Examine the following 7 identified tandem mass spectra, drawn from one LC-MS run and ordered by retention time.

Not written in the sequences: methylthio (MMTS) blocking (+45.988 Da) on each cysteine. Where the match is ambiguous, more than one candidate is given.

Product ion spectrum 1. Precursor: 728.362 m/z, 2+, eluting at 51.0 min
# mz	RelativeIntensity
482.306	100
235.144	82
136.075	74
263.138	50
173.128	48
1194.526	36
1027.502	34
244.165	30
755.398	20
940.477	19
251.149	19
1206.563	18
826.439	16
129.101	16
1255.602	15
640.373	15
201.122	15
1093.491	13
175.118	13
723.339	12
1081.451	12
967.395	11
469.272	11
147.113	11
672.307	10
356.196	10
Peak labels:
175.118  y1 +R
482.306  y4 +PPL
640.373  y6 +SA
755.398  y7 +D
826.439  y8 +A
940.477  y9 +N
1027.502  y10 +S
1255.602  y12 +NN
201.122  b2 +SI
173.128  a2
Interpretation: SINNSNADSAPPLR - 99%
Formula: C59H98N20O23 | Matched intensity: 42% | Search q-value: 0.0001 | Source protein: Uncharacterized protein YEL043W (YEL043W, P32618) | Position in protein: 534-547

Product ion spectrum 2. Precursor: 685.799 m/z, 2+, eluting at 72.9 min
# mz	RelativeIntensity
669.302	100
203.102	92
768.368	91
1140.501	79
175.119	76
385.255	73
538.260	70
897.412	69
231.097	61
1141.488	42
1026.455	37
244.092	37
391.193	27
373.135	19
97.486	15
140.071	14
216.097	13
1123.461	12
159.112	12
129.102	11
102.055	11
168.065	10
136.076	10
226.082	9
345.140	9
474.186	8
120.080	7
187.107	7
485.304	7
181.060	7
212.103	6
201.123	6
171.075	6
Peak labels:
175.119  y1 +R
391.193  y3 +TD
538.260  y4 +F
669.302  y5 +M
768.368  y6 +V
897.412  y7 +E
1026.455  y8 +E
1140.501  y9 +N
231.097  b2 +TE
345.140  b3 +N
474.186  b4 +E
1123.461  y9-NH3
203.102  a2
216.097  internal EN-CO
226.082  internal EN-H2O
244.092  internal EN
373.135  internal ENE
102.055  imm(E)
120.080  imm(F)
Interpretation: TENEEVMFTDR - 99%
Formula: C56H87N15O23S | Matched intensity: 78% | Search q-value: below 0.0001 | Source protein: E3 ubiquitin-protein ligase HEL2 (HEL2, Q05580) | Position in protein: 105-115

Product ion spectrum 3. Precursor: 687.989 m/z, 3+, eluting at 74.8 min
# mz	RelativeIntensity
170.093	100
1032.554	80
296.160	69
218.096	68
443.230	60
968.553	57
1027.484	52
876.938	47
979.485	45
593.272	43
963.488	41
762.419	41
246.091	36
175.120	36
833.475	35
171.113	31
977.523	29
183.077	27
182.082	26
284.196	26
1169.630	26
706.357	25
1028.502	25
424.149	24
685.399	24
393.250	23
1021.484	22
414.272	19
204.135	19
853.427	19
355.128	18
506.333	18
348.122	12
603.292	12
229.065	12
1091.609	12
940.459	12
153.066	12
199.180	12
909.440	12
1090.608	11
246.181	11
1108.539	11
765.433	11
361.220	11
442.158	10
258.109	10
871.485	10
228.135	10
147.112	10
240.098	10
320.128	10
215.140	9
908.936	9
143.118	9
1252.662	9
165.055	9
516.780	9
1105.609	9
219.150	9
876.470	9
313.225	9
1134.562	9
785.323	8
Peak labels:
175.120  y1 +R
361.220  y3 +SV
1032.554  y9
516.780  y9²⁺
908.936  y17²⁺
246.091  b2 +NM
968.553  y9-CH4SO
1105.609  y10-CH4SO
706.357  y12-H2O²⁺
876.938  y17-CH4SO²⁺
229.065  b2-NH3
218.096  a2
909.440  y17²⁺+i
Interpretation: NMGGDSAIM(+15.99)HPSQM(+15.99)VISVR - 90%
Formula: C83H140N26O29S3 | Matched intensity: 27% | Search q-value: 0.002 | Source protein: Clathrin heavy chain (CHC1, P22137) | Position in protein: 64-82

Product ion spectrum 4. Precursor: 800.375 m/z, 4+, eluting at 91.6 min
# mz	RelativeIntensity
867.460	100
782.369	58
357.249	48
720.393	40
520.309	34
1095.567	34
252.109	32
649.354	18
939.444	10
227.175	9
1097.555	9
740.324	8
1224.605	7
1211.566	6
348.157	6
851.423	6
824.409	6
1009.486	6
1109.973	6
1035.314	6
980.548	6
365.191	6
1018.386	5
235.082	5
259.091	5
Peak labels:
357.249  y3 +PIK
520.309  y4 +Y
649.354  y5 +E
720.393  y6 +A
867.460  y7 +F
980.548  y8 +I
1095.567  y9 +D
1224.605  y10 +E
252.109  b2 +NH
365.191  b3 +L
1109.973  b19²⁺
740.324  b19³⁺
235.082  b2-NH3
259.091  internal EE
348.157  internal FAE
Interpretation: NHLHM(+15.99)SSHQLKNEESGEEDIFAEYPIK - 90%
Formula: C138H208N38O48S | Matched intensity: 74% | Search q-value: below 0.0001 | Source protein: Protein ECM21 (ECM21, P38167) | Position in protein: 536-562

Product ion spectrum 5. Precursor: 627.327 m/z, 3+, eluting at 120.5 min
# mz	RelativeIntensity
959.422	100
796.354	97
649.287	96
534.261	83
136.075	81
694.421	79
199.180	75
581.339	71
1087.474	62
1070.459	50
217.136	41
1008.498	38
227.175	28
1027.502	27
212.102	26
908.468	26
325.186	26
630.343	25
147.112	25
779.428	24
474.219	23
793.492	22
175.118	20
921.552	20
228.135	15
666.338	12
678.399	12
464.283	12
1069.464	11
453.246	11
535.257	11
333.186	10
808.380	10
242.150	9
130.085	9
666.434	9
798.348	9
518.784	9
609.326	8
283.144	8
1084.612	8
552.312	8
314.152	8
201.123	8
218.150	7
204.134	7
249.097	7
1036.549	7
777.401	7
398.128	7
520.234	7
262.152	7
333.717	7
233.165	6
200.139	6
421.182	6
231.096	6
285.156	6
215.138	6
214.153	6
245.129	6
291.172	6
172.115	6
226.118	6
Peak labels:
175.118  y1 +R
262.152  y2 +S
333.186  y3 +A
534.261  y5 +SN
649.287  y6 +D
796.354  y7 +F
959.422  y8 +Y
1087.474  y9 +Q
581.339  b6
291.172  b6²⁺
694.421  b7 +I
793.492  b8 +V
921.552  b9 +Q
1084.612  b10 +Y
1069.464  y9-H2O
1070.459  y9-NH3
200.139  internal NI-CO
212.102  internal PN
226.118  internal GAP
228.135  internal NI
325.186  internal PNI
552.312  internal PNIVQ
136.075  imm(Y)
Interpretation: LKGAPNIVQYFDSNASR - 99%
Formula: C83H130N24O26 | Matched intensity: 61% | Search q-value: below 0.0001 | Source protein: Serine/threonine-protein kinase AKL1 (AKL1, P38080) | Position in protein: 101-117

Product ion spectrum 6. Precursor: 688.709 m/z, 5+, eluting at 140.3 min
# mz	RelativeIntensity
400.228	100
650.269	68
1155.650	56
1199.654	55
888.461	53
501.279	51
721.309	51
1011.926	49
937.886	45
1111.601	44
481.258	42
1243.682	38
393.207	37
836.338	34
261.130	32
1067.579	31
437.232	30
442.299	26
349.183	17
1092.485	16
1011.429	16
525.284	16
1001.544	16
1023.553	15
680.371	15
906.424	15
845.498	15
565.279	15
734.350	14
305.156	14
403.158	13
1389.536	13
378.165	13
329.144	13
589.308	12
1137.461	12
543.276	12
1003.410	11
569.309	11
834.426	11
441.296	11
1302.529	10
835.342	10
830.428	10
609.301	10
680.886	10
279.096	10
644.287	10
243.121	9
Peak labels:
400.228  y3 +PQR
501.279  y4 +T
650.269  y5 +C
721.309  y6 +A
836.338  y7 +D
937.886  y17²⁺
1011.429  y18²⁺ +F
329.144  b3 +NVD
543.276  b5 +TI
Interpretation: NVDTIDKM(+15.99)DVTGLFGGSFHHDGPFDACTPQR - 90%
Formula: C147H219N41O49S3 | Matched intensity: 32% | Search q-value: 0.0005 | Source protein: Uncharacterized protein YHR097C (YHR097C, P38809) | Position in protein: 129-159

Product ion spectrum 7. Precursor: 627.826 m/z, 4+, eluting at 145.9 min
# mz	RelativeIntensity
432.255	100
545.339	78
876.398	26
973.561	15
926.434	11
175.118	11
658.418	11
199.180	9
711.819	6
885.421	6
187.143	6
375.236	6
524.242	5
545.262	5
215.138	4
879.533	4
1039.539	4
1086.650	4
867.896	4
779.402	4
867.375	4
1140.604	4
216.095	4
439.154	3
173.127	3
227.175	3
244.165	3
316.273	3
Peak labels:
175.118  y1 +R
375.236  y3 +SL
432.255  y4 +G
545.339  y5 +L
658.418  y6 +L
973.561  y9 +TDV
1086.650  y10 +I
885.421  b7
711.819  b12²⁺
876.398  b15²⁺ +ITD
867.896  b15-NH3²⁺
187.143  internal IT-CO
199.180  internal LL-CO
215.138  internal IT
227.175  internal LL
439.154  internal EDGH
Interpretation: KVNENWNVEDGHITDVLLGSLR - 90%
Formula: C109H174N32O36 | Matched intensity: 84% | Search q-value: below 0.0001 | Source protein: Nucleoside transporter FUN26 (FUN26, P31381) | Position in protein: 271-292

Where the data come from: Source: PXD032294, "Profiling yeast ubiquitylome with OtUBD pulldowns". This sample is of Saccharomyces cerevisiae origin. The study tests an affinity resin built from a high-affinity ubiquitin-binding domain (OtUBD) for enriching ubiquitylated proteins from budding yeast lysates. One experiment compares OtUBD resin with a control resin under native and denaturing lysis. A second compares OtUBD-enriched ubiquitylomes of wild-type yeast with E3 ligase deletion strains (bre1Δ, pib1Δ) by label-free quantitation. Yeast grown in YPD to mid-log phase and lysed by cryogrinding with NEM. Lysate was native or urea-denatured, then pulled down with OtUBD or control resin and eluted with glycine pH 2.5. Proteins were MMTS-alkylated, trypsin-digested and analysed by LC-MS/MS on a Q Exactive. Recorded for this sample: material: whole cell lysate, affinity pulldown eluate; medium: YPD; time: mid-exponential phase. Cleavage enzyme: trypsin. Instrument | Q Exactive.